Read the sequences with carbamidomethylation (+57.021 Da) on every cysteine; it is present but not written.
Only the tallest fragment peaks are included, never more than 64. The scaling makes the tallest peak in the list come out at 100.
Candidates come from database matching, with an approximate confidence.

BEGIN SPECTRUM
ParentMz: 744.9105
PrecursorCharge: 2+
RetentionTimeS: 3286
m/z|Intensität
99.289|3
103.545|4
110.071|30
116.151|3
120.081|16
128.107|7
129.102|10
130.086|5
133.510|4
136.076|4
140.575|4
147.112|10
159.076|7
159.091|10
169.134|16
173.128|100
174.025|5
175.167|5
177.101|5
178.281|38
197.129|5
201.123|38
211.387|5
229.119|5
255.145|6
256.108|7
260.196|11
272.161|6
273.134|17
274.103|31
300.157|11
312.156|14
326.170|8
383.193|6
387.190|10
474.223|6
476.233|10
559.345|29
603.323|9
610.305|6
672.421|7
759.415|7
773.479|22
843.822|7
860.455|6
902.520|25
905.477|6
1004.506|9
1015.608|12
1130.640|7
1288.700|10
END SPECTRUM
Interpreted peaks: y1-H2O+ = 129.10, y1-NH3+ = 130.09, y1+ = 147.11, internal-SA = 159.08, a2+ = 173.13, b2+ = 201.12, internal-DI = 229.12, y2+ = 260.20, internal-ISA = 272.16, internal-SAD = 274.10, internal-ADI = 300.16, internal-ISAD = 387.19, b5+ = 474.22, y5+ = 559.35, y6+ = 672.42, y7+ = 773.48, y8+ = 902.52, y9+ = 1015.61, y10+ = 1130.64, y12+ = 1288.70
Proposed sequence: SISADIETIGEILK
How sure: secure
Mods: none | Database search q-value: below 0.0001 | Protein match: Heterogeneous nuclear ribonucleoprotein K (HNRNPK, P61978) | Location: 89-102 | Protein's organism: Homo sapiens | Observed mass: 1487.806 Da | Order taken from the database: S1-I2, S3-A4, G10-I12

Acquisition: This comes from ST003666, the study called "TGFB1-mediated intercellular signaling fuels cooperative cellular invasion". The specimen is from Homo sapiens. Conditioned media from leader and follower cultures; label-free LC-MS/MS proteomics on Orbitrap Fusion Lumos, searched against human UniProtKB/Swiss-Prot. Sample conditions: material: conditioned medium; strain: leader subpopulation. Digest: trypsin. How were the spectra acquired? On Thermo Orbitrap Fusion Lumos Tribrid, using HCD.